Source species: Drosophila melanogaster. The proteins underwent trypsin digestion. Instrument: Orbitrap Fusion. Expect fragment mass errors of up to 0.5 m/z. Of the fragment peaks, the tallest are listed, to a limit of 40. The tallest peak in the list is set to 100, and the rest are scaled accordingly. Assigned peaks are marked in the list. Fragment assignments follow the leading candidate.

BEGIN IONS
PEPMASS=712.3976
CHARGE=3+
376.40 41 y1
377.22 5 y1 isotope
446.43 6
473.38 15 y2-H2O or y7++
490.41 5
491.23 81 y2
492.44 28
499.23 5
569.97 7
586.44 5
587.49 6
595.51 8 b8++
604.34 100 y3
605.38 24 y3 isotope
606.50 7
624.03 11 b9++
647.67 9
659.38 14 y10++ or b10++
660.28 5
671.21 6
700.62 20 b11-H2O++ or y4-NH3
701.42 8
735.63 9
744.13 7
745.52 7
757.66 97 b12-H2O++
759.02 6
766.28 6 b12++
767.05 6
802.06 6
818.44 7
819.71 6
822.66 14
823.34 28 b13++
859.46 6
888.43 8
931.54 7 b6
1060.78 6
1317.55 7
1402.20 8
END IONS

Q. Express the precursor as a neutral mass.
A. Neutral mass: 2134.171 Da; formula: (m/z − 1.00728) × 3.

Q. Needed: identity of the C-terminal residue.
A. Residue: lysine (K).

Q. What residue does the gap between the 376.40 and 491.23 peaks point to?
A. It works out to 114.83, which fits aspartate (D) (residue mass 115.03).

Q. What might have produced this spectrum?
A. {"(tmt)-LQEMSLEEGATLLDK(tmt)": 0.99}

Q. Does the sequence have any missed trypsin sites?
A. No.

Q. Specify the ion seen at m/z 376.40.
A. The peak at m/z 376.40 belongs to y1, i.e. the last residue (K), charge 1+.

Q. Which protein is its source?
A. Vitellogenin-2 (Yp2, P02844), residues 63 to 77.

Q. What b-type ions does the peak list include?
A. b6, b8, b9, b12 and b13.